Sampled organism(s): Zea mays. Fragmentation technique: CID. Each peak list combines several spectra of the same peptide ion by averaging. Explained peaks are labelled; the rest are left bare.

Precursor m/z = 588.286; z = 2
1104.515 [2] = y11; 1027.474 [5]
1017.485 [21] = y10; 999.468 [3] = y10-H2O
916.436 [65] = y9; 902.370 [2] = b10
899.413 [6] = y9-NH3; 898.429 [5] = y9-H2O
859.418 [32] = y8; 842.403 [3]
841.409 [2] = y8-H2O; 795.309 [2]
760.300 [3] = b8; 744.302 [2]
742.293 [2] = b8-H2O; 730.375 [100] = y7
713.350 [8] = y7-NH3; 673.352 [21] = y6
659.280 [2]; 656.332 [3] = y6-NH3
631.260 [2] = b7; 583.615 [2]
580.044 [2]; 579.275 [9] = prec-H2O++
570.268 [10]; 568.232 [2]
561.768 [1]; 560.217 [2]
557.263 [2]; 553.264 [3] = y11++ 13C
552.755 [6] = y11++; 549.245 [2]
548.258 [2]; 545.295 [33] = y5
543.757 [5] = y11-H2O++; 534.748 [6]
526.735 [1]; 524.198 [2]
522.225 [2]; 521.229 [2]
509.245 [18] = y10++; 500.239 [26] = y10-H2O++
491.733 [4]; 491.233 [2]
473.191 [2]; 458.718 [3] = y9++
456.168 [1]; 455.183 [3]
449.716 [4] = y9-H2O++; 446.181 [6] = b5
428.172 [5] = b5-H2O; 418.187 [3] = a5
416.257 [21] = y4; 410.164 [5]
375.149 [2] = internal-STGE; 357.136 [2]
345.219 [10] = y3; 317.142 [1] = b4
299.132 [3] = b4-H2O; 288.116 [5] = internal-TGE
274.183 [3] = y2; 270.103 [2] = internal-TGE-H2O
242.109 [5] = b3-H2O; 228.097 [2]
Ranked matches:
1. ASTGEGQEAAVR (99%)
Modifications: none; Chemical formula: C46H78N16O20; Calculated mass: 1174.5578 Da; Cleavages seen: 10 of 11; Residues the ladder does not order: V11-R12